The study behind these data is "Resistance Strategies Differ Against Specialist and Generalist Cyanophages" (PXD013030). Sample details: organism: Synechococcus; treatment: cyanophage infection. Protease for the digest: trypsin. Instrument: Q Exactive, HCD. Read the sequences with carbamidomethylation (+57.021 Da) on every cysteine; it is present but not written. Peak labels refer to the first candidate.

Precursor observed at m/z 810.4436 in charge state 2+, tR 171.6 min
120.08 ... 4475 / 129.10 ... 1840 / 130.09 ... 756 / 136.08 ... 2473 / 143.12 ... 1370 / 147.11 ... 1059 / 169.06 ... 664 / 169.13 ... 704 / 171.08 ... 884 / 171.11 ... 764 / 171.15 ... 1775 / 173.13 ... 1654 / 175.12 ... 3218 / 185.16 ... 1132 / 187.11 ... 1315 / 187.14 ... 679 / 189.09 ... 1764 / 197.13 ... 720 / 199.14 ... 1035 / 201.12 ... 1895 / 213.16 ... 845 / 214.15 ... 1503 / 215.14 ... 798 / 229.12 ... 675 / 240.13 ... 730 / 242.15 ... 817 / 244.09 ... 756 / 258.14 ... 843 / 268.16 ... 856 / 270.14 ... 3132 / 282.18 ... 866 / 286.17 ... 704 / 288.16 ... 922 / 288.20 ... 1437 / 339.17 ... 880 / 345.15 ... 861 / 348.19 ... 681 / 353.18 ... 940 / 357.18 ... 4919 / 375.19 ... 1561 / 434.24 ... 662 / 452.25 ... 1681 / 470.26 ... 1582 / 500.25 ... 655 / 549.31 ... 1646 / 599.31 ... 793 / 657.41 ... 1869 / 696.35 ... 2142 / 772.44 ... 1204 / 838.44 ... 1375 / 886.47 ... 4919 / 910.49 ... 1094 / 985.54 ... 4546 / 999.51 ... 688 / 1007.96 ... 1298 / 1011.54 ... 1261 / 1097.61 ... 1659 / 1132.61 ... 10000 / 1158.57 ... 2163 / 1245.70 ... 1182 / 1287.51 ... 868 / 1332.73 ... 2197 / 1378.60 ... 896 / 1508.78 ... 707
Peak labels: 1132.61: y9, 357.18: b4-H2O, 886.47: y7, 985.54: y8, 120.08: imm F, 175.12: y1, 270.14: b3-H2O, 1332.73: y11, 201.12: int TV, 657.41: y5, 189.09: b2, 173.13: int TV-CO, 470.26: b5-H2O, 375.19: b4, 214.15: int QI-CO, 288.20: y2, 187.11: int VS, 772.44: y6, 1245.70: y10, 288.16: b3, 171.08: b2-H2O, 242.15: int QI, 244.09: int DQ, 348.19: int SIF
Assignment: STVSIFVNDQQILR
Confidence: confident, 99%
Theoretical neutral mass: 1618.8679 Da
Precursor error: +2.9 ppm
Share of listed intensity explained: 57%
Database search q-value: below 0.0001
Observed mass: 1618.873 Da
Stretches of unproven order: S1-T2, Q10-I12